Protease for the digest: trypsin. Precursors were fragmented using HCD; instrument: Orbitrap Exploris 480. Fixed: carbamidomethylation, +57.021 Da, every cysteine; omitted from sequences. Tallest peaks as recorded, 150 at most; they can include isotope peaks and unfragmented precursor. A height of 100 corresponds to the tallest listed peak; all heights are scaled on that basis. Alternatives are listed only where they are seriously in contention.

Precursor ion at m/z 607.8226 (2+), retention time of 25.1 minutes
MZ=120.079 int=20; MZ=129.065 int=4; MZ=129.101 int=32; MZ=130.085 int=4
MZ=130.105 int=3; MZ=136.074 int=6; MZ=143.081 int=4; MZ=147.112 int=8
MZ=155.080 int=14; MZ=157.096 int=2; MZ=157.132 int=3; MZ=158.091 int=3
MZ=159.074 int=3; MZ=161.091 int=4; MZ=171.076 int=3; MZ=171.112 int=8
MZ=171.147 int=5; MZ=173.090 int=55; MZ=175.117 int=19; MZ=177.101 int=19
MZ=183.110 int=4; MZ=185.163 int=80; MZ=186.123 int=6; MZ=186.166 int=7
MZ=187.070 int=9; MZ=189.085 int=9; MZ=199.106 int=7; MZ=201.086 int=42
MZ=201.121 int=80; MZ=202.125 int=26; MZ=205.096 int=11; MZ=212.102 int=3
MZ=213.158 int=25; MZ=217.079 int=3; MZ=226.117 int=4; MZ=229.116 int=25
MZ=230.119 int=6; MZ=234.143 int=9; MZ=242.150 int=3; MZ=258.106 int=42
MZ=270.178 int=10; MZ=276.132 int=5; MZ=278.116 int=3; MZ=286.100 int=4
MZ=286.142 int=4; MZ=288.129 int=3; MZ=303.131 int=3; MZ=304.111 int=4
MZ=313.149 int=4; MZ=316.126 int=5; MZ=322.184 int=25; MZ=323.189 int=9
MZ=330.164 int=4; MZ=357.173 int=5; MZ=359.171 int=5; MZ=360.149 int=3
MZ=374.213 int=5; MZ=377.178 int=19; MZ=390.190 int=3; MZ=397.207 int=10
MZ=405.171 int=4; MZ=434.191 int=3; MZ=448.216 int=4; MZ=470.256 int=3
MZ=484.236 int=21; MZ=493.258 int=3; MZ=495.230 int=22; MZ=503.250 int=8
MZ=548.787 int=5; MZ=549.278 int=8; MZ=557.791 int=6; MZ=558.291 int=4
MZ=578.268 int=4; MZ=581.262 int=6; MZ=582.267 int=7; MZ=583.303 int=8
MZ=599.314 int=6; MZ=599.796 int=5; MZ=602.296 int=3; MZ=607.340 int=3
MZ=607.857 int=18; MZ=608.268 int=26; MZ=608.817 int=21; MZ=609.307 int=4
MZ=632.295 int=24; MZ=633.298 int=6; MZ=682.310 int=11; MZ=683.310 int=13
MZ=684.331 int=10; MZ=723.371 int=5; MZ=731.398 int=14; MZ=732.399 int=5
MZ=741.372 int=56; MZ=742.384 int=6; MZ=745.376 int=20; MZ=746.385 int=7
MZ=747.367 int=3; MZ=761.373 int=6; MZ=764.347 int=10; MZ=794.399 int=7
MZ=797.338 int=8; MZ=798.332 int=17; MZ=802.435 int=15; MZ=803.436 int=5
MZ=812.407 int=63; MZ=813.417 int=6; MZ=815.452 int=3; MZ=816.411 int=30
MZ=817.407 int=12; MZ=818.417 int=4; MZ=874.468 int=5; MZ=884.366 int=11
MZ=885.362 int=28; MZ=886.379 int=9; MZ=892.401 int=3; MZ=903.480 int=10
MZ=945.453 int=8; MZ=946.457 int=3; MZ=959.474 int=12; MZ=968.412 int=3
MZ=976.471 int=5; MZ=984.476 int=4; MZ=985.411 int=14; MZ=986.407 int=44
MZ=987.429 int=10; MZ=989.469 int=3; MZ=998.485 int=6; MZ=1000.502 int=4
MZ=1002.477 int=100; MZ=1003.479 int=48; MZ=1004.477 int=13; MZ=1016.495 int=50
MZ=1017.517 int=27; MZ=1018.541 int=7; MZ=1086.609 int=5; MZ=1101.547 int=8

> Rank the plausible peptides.
LVGEAIEEAQR
Est. probability: 0.99

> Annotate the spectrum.
y1 175.12
y3 374.21
y4 503.25
y5 632.30
y6 745.38
y7 816.41
y8 945.45
y9 1002.48
y10 1101.55
b2 213.16
b3 270.18
b5 470.26
y1-NH3 158.09
y9-H2O 984.48
a2 185.16
VGEA internal 357.17
a2 iso1 186.17
y5 iso1 633.30
y6 iso1 746.39
y7 iso1 817.41
y7 iso2 818.42
y8 iso1 946.46
y9 iso1 1003.48
y9 iso2 1004.48
Looks chimeric with: AEGFAGTVSYSK (2+, m/z 608.80): y1 147.11, b2 201.09, y2 234.14, b3 258.11, y3 397.21, b4 405.17, y4 484.24, y5 583.30, y7 741.37, y8 812.41, y9 959.47, y10 1016.50